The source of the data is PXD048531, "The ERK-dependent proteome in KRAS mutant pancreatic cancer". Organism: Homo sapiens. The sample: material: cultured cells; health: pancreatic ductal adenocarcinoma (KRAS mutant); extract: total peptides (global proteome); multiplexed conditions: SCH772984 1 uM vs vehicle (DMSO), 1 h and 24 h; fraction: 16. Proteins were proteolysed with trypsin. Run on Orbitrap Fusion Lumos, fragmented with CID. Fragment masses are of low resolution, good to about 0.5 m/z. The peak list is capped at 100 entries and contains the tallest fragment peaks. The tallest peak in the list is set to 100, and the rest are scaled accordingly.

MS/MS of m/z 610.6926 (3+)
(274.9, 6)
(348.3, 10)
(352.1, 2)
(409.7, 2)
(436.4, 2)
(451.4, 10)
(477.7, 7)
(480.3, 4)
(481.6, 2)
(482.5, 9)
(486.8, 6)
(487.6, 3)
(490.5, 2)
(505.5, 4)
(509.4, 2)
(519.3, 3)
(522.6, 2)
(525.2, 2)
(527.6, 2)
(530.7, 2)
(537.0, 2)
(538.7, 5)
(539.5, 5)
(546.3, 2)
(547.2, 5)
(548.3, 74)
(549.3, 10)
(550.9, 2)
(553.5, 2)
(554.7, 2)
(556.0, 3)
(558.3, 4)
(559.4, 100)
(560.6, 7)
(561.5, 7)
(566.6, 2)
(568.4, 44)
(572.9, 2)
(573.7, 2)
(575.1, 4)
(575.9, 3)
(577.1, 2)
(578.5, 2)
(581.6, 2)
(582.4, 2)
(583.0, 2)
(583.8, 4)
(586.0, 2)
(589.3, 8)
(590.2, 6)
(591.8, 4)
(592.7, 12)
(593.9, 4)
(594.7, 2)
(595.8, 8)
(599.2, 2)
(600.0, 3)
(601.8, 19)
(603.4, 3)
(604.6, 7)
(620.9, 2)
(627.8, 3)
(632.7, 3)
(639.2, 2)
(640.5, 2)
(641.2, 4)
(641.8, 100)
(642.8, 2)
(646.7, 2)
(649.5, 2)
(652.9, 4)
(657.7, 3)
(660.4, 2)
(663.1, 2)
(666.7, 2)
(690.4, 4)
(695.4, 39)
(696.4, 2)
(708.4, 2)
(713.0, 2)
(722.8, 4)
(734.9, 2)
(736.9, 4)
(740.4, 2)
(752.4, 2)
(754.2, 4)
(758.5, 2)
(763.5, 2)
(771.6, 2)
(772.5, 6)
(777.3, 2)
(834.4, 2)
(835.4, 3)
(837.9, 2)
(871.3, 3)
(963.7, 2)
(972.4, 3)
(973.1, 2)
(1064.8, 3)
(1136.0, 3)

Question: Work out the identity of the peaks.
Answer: 451.4 is y1 +K[TMTpro] | 695.4 is y3 +FP | 480.3 is y5++ +TY | 972.4 is b7 | 568.4 is b8++ +Y | 559.4 is b8-H2O++ | 348.3 is a1 or y3++ | 548.3 is y2 or b3 | 641.8 is y8++ or b9++ | 696.4 is y3 isotope

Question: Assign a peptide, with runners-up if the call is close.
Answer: {"[TMTpro]-AGDPILTYFPK[TMTpro]": "98%"}

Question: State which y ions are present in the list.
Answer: y1, y3 and y5.

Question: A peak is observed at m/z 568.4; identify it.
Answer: For m/z 568.4, the assignment is b8++: the first 8 residues (AGDPILTY), charge 2+.

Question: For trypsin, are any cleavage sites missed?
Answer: None were missed.

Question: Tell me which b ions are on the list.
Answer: b7 and b8.